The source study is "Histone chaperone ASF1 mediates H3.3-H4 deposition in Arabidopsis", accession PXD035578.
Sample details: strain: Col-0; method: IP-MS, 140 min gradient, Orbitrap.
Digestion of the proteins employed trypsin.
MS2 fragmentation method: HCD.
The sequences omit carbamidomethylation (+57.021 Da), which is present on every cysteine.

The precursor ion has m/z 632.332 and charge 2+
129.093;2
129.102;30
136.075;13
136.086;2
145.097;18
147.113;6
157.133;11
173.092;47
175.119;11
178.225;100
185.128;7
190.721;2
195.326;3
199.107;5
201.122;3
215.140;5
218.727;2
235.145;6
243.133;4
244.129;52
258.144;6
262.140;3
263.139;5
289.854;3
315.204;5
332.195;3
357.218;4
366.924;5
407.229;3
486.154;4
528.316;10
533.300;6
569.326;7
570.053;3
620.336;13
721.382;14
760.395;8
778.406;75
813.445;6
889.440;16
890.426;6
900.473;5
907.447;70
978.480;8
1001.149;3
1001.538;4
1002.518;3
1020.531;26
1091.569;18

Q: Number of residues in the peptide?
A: 13 residues long.

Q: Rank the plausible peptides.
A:
* TAALEGTSSTVAR, 99%

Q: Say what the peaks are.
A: 145.097 a2+, 157.133 internal-AL-CO, 173.092 b2+, 175.119 y1+, 185.128 internal-AL, 201.122 internal-TV, 215.140 internal-LE-CO, 243.133 internal-LE, 244.129 b3+, 533.300 y5+, 620.336 y6+, 721.382 y7+, 760.395 y8-H2O+, 778.406 y8+, 889.440 y9-H2O+, 890.426 y9-NH3+, 907.447 y9+, 1002.518 y10-H2O+, 1020.531 y10+, 1091.569 y11+

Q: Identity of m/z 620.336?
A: m/z 620.336: y6+, the last 6 residues (SSTVAR), charge 1+.